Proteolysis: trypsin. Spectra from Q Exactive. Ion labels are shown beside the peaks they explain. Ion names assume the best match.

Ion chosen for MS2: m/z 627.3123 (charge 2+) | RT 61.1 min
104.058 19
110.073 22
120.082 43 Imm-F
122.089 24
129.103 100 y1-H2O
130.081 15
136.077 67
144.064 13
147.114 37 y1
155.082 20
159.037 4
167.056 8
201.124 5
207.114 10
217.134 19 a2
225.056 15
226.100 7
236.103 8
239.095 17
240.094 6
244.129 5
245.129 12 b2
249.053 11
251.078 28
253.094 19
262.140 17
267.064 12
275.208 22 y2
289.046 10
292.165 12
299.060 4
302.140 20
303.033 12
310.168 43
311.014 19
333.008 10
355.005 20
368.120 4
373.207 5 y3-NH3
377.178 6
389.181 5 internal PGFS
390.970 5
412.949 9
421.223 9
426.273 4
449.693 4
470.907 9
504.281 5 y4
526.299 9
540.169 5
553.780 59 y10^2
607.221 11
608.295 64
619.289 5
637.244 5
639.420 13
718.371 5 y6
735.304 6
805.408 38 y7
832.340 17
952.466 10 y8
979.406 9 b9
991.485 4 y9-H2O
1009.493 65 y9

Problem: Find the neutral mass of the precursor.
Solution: The calculation (m/z − 1.00728) × 2 returns 1252.610 Da.

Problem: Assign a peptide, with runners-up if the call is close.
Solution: FPGFSVDNDKK
Reliability: 0.99

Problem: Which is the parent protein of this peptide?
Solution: Uncharacterized protein (GSPATT00005516001, A0BUQ3), residues 175 to 185 (other genes whose proteins hold it: 2).

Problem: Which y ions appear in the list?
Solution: y1, y2, y4, y6, y7, y8, y9 and y10.